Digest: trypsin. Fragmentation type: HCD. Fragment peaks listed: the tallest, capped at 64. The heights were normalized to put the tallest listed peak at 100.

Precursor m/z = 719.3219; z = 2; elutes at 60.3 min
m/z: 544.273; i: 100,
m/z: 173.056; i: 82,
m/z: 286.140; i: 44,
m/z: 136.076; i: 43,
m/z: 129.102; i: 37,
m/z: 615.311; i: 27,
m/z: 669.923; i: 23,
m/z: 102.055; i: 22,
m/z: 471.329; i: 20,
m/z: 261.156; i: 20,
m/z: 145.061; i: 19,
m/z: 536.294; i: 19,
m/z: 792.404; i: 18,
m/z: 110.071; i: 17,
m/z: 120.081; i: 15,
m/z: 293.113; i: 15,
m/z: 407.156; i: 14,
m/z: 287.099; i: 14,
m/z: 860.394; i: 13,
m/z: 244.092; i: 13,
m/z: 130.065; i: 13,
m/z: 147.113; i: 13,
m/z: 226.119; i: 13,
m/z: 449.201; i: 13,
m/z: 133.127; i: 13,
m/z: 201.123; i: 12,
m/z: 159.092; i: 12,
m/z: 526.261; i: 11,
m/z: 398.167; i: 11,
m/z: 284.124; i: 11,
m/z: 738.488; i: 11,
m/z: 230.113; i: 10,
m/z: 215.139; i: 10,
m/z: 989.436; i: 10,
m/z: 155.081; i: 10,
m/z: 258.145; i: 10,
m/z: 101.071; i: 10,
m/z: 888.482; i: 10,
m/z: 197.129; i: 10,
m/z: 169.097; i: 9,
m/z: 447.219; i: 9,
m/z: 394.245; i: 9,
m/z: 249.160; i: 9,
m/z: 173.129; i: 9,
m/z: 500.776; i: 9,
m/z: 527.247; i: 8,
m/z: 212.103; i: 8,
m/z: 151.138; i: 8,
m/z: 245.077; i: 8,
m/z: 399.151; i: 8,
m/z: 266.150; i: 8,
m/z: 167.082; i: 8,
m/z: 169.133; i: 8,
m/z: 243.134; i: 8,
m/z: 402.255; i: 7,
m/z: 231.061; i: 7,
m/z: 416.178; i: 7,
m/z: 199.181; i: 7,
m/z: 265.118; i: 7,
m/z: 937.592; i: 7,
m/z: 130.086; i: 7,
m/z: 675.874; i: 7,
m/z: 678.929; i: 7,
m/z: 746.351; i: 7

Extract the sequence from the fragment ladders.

The precursor m/z of 719.3219 at charge 2+ translates to a neutral mass of 1436.629 Da.

The y ions, taken from the C-terminus, build up from water plus a proton (19.018):
y1 147.113: +128.095 = K
y2 261.156: +114.043 = N
y(n) 447.219: +186.063 = perhaps W, or A + D, or E + G (order unknown)
y(n) 544.273: +97.054 = P
y(n) 615.311: +71.038 = A
y(n) 746.351: +131.040 = M
y(n) 860.394: +114.043 = N
y(n) 989.436: +129.042 = E
What remains between the final y ion and the whole peptide (MH+)? 448.20 = an unread stretch

b ladder from the N-terminus, baseline proton = 1.007:
b(n) 173.056: +172.049 = perhaps D + G (order unknown)
b(n) 286.140: +113.084 = L/I
b(n) 449.201: +163.061 = Y

From these steps alone: (172.049 Da)LYENMAP(186.063 Da)NK. Each L may be isoleucine.

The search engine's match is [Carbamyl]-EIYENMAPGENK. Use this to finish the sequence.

Gap 172.049 -> [Carbamyl]-E (172.048)
Gap 186.063 -> GE (186.064)
Calculated mass 1436.624 Da; observed 1436.629 Da.

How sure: near certain
Annotation:
y1: 147.113
y2: 261.156
y4: 447.219
y5: 544.273
y6: 615.311
y7: 746.351
y8: 860.394
y9: 989.436
b1: 173.056
b2: 286.140
b3: 449.201
y1-H2O: 129.102
y1-NH3: 130.086
y5-H2O: 526.261
y5-NH3: 527.247
a1: 145.061
a2: 258.145
PG internal: 155.081
AP internal: 169.097
APG internal: 226.119
EN internal: 244.092
YE-CO internal: 265.118
PGE internal: 284.124
YE internal: 293.113
PGEN internal: 398.167
YEN internal: 407.156
immonium E: 102.055
immonium Y: 136.076